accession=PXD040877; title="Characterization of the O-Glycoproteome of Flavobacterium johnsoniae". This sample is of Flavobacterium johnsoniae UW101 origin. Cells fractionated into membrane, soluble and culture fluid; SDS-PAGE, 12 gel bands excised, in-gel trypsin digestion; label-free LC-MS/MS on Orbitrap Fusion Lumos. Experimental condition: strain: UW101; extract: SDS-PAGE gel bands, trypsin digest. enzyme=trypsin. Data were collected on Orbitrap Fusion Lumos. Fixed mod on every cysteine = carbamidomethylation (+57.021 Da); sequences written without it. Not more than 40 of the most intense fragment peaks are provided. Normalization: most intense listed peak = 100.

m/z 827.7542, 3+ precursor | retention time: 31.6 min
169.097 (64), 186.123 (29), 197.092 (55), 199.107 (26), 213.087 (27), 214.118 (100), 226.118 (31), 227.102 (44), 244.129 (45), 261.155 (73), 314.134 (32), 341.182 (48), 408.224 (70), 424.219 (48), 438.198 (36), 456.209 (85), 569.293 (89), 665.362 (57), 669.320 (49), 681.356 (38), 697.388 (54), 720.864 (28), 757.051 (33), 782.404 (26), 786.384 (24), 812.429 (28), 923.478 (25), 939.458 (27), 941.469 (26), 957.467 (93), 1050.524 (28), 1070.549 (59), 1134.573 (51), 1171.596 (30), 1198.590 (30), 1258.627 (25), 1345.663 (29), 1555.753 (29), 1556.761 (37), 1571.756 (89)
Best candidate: no reliable match